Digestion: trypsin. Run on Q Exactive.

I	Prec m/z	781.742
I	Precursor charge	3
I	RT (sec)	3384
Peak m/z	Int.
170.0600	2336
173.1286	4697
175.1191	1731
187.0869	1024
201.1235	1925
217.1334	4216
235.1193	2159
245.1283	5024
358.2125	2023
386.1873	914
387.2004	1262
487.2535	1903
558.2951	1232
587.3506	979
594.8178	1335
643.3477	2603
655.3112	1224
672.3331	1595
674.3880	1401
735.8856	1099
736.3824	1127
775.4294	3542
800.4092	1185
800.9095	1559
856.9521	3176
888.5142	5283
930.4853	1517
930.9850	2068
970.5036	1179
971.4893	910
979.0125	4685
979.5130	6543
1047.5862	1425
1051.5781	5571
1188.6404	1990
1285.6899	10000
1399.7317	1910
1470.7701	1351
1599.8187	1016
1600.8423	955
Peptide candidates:
  SLWPFLEANPHYLTSGILER: 0.99
Mods: none
Chemical formula: C110H163N27O30
Calculated mass: 2342.2059 Da
Explained intensity: 91%
Backbone bonds with an ion: 15 of 19
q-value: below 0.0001
Neutral mass: 2342.204 Da
Stretches of unproven order: S1-L2, G16-E19
Fragment ions: 173.1286 -> a2, 175.1191 -> y1, 201.1235 -> b2, 217.1334 -> int. PF-CO, 235.1193 -> int. PH, 245.1283 -> int. PF, 358.2125 -> int. PFL, 387.2004 -> b3, 487.2535 -> int. PFLE, 558.2951 -> int. PFLEA, 587.3506 -> y5, 594.8178 -> y10(2+), 643.3477 -> y11(2+), 672.3331 -> int. PFLEAN, 674.3880 -> y6, 735.8856 -> y13(2+), 736.3824 -> y13(2+) iso1, 775.4294 -> y7, 800.4092 -> y14(2+), 800.9095 -> y14(2+) iso1, 856.9521 -> y15(2+), 888.5142 -> y8, 930.4853 -> y16(2+), 930.9850 -> y16(2+) iso1, 970.5036 -> y17-NH3(2+), 979.0125 -> y17(2+), 979.5130 -> y17(2+) iso1, 1051.5781 -> y9, 1188.6404 -> y10, 1285.6899 -> y11, 1399.7317 -> y12, 1470.7701 -> y13, 1599.8187 -> y14